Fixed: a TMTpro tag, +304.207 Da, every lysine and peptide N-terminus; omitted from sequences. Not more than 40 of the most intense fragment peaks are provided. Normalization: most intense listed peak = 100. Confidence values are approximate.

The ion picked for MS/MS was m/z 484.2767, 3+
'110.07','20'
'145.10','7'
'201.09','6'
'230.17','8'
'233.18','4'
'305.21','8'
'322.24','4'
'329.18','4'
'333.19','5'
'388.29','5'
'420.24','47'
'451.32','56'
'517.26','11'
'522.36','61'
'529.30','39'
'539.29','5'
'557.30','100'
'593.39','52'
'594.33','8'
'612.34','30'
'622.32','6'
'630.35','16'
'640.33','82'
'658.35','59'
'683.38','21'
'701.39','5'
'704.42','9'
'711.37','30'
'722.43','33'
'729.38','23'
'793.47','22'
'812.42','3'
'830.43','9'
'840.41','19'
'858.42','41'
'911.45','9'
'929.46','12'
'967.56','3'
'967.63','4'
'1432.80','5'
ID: DHTAEAAK (almost certain)
Modified residues: only the fixed ones
Elemental formula: C50[13C]14H105N13[15N]4O20
Explained intensity: 85%
Cleavages seen: 7 of 7
Organism: Mus musculus
Measured neutral mass: 1449.808 Da
Peak labels:
451.32	y1
522.36	y2
593.39	y3
722.43	y4
793.47	y5
420.24	b1
557.30	b2
658.35	b3
729.38	b4
858.42	b5
929.46	b6
704.42	y4-H2O
539.29	b2-H2O
640.33	b3-H2O
711.37	b4-H2O
840.41	b5-H2O
911.45	b6-H2O
529.30	a2
630.35	a3
701.39	a4
830.43	a5
201.09	AE internal
110.07	H immonium
305.21	whole tag

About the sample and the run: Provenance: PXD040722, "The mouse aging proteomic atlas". The sample material stems from Mus musculus. The sample: strain: C57BL/6J; genotype: wild type; mixed in run: ages 6, 15, 24 and 30 months. Enzyme: trypsin. Instrument used: Orbitrap Fusion Lumos.